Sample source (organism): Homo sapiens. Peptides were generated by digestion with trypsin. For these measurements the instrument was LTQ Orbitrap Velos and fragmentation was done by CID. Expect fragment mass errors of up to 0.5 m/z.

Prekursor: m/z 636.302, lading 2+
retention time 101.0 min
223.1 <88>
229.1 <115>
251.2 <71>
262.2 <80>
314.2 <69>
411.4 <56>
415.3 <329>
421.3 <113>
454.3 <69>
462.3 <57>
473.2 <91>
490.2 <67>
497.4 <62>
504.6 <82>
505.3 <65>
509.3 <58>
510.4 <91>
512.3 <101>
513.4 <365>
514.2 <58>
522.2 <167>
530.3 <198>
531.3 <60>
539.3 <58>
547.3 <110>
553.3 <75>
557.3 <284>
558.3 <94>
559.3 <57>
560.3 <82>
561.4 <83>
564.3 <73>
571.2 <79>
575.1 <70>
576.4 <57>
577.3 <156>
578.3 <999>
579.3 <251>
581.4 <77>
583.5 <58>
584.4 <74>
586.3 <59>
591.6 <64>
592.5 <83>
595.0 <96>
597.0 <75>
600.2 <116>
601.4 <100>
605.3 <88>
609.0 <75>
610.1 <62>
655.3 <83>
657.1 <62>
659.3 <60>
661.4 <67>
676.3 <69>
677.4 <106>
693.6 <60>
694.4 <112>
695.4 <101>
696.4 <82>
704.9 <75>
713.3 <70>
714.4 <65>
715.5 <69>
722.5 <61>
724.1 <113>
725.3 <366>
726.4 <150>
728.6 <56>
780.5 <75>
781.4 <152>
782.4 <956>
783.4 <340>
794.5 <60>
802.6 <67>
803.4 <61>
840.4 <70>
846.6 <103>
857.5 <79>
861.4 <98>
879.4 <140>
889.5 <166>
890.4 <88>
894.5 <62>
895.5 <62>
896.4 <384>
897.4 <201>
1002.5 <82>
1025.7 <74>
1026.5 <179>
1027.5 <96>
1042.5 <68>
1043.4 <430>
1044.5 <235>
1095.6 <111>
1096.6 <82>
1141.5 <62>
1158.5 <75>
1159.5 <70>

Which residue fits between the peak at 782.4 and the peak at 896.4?
The gap comes to 114.0. The residue that fits is asparagine (N), residue mass 114.0.

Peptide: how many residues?
The peptide has 10 residues.

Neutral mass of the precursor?
1270.589 Da [(m/z − 1.00728) × 2].

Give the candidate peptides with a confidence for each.
LDFNGFYTER(+10.01)
Confidence: 99%

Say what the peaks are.
578.3 (y4) | 782.4 (y6) | 1043.4 (y8) | 896.4 (y7) | 725.3 (y5) | 513.4 (y8-H2O(2+)) | 783.4 (y6 isotope) | 415.3 (y3) | 579.3 (y4 isotope) | 1044.5 (y8 isotope) | 897.4 (y7 isotope) | 530.3 (b5-NH3) | 1026.5 (y8-NH3) | 522.2 (y8(2+)) | 726.4 (y5 isotope) | 879.4 (y7-NH3) | 229.1 (b2) | 694.4 (b6) | 547.3 (b5) | 677.4 (b6-NH3) | 1027.5 (y8-NH3 isotope) | 473.2 (b4-NH3) | 560.3 (y4-H2O) | 857.5 (b7) | 1158.5 (y9) | 840.4 (b7-NH3) | 314.2 (y2) | 676.3 (b6-H2O) | 490.2 (b4) | 1141.5 (y9-NH3) | 531.3 (b5-NH3 isotope) | 462.3 (a4)

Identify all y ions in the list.
y2, y3, y4, y5, y6, y7, y8 and y9.